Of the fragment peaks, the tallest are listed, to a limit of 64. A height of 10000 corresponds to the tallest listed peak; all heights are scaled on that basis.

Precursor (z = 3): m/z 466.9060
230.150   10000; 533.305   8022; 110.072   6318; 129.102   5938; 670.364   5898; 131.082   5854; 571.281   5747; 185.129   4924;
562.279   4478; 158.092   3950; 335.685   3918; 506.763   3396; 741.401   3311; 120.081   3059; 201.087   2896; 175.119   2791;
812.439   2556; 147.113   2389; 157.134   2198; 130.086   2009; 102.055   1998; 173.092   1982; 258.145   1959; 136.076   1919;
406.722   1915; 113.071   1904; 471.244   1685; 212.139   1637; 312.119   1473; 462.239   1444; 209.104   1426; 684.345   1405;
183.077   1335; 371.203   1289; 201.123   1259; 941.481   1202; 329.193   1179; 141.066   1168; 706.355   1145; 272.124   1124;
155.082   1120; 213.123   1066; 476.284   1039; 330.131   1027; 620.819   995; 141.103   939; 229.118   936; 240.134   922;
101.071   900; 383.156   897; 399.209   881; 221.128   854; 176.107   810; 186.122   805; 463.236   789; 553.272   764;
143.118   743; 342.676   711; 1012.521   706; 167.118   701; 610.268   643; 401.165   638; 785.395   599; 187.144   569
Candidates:
- [Carbamyl]-TIEAEAAHGTVTR - 0.99
Formula: C57H95N19O22; Precursor error: +4.5 ppm; Bonds covered: 10 of 12; From protein: Isocitrate dehydrogenase [NADP], mitochondrial (IDH2, P48735); Measured neutral mass: 1397.696 Da; Order not fixed by the main ion series: T1-I2, T10-V11
Peaks accounted for:
imm(E)	102.055
imm(H)	110.072
y1-NH3	158.092
internal EA-CO	173.092
y1	175.119
internal EA-H2O	183.077
internal EA	201.087
internal TV	201.123
internal AH	209.104
a2	230.150
b2-H2O	240.134
b2	258.145
internal AEA	272.124
internal EAE-H2O	312.119
internal EAE	330.131
y6++	335.685
y7++	371.203
internal EAEA	401.165
y8++	406.722
y9-H2O++	462.239
y9++	471.244
y4	476.284
y10++	506.763
y5	533.305
b11-H2O++	553.272
b11++	562.279
y11++	571.281
y6	670.364
y7	741.401
y8	812.439
y9	941.481
y10	1012.521

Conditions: The sample derives from Homo sapiens. Recorded for this sample: material: macrophage secretome; strain: primary macrophages; method: LC-MS/MS, Q Exactive. The sample was digested using trypsin. Fragmented using HCD.